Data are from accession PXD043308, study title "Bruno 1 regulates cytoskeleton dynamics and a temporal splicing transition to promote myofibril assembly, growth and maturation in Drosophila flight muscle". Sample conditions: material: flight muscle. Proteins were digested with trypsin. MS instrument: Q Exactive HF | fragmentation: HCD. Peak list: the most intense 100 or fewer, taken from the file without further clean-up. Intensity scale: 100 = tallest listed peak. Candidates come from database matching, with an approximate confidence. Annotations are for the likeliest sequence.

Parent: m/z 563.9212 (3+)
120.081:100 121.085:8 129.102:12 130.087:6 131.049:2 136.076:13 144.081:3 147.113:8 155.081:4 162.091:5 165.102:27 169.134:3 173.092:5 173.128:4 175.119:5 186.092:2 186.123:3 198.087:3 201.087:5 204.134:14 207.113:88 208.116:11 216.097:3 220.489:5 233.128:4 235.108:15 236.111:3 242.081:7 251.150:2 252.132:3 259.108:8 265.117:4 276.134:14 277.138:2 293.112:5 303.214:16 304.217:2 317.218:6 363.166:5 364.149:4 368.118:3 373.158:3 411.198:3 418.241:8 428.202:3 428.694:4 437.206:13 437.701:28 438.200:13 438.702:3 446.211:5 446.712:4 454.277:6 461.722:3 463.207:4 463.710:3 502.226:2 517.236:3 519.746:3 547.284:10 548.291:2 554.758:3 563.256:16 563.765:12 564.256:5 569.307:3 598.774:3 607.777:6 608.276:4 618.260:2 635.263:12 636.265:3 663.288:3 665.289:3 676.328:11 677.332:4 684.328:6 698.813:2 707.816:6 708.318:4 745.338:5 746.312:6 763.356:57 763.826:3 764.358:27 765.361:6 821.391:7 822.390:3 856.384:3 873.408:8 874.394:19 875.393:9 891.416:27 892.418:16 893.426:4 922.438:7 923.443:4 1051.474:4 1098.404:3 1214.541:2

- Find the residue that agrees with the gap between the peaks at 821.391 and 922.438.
  With a residue mass of 101.048, threonine (T) matches the gap of 101.047.

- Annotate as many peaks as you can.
  120.081 → immonium F
121.085 → immonium F iso1
129.102 → y1-H2O
130.087 → y1-NH3
136.076 → immonium Y
147.113 → y1
186.123 → y2-H2O
204.134 → y2
259.108 → b2-NH3
276.134 → b2
277.138 → b2 iso1
317.218 → y3
364.149 → int. AEY
368.118 → int. HDD
411.198 → y7^2+
454.277 → y4
461.722 → y8^2+
517.236 → y9-H2O^2+
569.307 → y5
598.774 → y10-H2O^2+
607.777 → y10^2+
608.276 → y10^2+ iso1
663.288 → y11-H2O^2+
684.328 → y6
698.813 → y12-H2O^2+
707.816 → y12^2+
708.318 → y12^2+ iso1
821.391 → y7
822.390 → y7 iso1
922.438 → y8
923.443 → y8 iso1
1051.474 → y9
1214.541 → y10

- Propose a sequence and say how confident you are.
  {"FQAEYETHDDHLGK": "99%"}

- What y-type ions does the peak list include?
  y1, y2, y3, y4, y5, y6, y7, y8, y9, y10 and y12.

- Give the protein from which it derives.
  GH15472p (Slc25A46a, Q9VXK8), residues 12 to 25.